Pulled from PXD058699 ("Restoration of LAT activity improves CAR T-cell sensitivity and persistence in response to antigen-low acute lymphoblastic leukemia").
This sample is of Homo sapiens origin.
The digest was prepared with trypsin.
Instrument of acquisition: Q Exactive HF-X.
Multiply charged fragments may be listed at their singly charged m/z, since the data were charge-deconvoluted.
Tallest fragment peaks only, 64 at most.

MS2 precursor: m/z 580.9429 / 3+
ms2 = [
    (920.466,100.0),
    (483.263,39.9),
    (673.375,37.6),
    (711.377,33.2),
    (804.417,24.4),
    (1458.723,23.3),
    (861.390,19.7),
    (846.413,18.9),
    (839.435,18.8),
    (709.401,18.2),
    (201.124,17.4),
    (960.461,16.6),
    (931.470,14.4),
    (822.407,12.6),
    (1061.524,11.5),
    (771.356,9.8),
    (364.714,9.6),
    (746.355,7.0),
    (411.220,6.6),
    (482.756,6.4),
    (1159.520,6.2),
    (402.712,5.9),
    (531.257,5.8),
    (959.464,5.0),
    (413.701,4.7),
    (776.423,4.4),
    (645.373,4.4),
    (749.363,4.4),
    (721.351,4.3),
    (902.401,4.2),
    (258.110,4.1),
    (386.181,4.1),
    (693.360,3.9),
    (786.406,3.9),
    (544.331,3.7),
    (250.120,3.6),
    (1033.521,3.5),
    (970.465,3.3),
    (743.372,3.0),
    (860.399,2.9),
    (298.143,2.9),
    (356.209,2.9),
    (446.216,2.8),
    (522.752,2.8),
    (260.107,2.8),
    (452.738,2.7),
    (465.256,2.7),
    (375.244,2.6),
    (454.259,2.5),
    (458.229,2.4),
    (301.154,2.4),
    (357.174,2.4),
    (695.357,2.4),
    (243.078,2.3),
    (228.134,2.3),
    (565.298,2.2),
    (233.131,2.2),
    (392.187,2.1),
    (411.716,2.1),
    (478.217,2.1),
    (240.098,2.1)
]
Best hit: ALS[Phospho]R[Label:13C(6)]QEMQEVQSSR[Label:13C(6)] (99%)
Calculated mass: 1739.8065 Da; Share of listed intensity explained: 46%; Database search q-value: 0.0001; Protein: Heterogeneous nuclear ribonucleoproteins A2/B1 (HNRNPA2B1, P22626); Measured neutral mass: 1739.807 Da
Fragment matches: {"y4": 483.263, "b6-H3PO4": 673.375, "y6": 711.377, "b7-H3PO4": 804.417, "y12-H3PO4": 1458.723, "y7": 839.435, "y7-NH3": 822.407, "b9-H3PO4": 1061.524, "b6": 771.356, "y7-H2O 2+": 411.220, "b7-H3PO4 2+": 402.712, "b9-H3PO4 2+": 531.257, "b7": 902.401, "internal QE": 258.110, "b6 2+": 386.181, "y6-H2O": 693.360, "y13-H3PO4 2+": 786.406, "b5-H3PO4": 544.331, "y8": 970.465, "internal MQ": 260.107, "y4-H2O": 465.256, "y11 2+": 695.357, "internal VQ": 228.134, "y4-H2O 2+": 233.131, "internal QE-H2O": 240.098}